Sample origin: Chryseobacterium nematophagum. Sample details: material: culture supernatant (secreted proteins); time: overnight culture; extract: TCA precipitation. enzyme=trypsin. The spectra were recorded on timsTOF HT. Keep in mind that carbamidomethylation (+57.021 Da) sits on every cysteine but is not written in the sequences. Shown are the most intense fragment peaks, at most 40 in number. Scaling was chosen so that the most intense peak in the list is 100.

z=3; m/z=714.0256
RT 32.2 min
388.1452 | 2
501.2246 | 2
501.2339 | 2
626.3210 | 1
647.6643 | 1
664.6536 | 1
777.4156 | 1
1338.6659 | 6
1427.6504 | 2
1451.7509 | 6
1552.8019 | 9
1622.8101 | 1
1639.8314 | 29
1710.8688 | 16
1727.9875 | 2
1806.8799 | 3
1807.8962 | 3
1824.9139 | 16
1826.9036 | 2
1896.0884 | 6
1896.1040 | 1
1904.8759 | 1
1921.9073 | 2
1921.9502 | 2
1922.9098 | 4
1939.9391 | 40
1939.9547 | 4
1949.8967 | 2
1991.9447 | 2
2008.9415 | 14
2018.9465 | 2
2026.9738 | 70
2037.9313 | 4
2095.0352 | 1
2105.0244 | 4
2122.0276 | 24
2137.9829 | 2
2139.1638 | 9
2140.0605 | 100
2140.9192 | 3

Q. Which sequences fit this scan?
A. ISDNASTLSKEYEEELRR [0.99]

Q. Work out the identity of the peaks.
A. 388.1452 [internal SDNA] | 501.2339 [b5+] | 626.3210 [y9++] | 1338.6659 [y10+] | 1451.7509 [y11+] | 1552.8019 [y12+] | 1622.8101 [y13-NH3+] | 1639.8314 [y13+] | 1710.8688 [y14+] | 1807.8962 [y15-NH3+] | 1824.9139 [y15+] | 1922.9098 [y16-NH3+] | 1939.9391 [y16+] | 2026.9738 [y17+] | 2140.0605 [precursor+]

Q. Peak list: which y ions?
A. y9, y10, y11, y12, y13, y14, y15, y16 and y17.

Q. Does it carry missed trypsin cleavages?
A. missed=2; after K10 and R17.